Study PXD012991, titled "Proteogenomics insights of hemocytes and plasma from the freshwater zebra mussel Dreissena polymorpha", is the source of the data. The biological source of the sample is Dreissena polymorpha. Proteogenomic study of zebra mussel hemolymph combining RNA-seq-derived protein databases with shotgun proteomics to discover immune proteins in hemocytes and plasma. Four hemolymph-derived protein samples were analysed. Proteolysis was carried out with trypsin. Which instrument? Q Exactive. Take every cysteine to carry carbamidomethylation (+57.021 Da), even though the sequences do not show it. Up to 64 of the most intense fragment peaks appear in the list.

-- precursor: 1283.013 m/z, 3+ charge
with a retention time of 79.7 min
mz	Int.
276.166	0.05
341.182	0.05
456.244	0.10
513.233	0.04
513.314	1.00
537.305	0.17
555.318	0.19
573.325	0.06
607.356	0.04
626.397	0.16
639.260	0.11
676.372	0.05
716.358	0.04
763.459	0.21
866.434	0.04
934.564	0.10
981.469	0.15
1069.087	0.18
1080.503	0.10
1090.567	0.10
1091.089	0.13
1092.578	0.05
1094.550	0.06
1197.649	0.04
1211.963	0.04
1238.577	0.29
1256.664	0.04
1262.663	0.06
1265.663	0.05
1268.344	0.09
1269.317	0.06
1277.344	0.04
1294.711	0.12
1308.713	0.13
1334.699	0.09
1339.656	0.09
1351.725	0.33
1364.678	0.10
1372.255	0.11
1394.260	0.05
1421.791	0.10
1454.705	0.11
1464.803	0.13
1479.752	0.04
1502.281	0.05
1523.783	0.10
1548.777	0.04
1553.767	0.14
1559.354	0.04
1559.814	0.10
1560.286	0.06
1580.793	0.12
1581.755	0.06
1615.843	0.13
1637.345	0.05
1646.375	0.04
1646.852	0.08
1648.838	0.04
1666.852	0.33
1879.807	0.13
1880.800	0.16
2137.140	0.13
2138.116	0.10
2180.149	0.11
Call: TLTGTVIDSGDGVTHVIPVAE(+43.99)GYVIGSCIKHIPIAGR (35%)
Precursor neutral mass: 3846.017 Da
Peak identities: 513.314 y5, 626.397 y6, 763.459 y7, 1308.713 y12, 1421.791 y13, 1091.089 y20²⁺, 1265.663 y23²⁺, 1394.260 y26²⁺, 1523.783 y29²⁺, 573.325 b6, 1454.705 b15, 1553.767 b16, 1666.852 b17, 1256.664 y23-H2O²⁺, 456.244 b5-H2O, 555.318 b6-H2O, 1648.838 b17-H2O, 1277.344 prec-NH3³⁺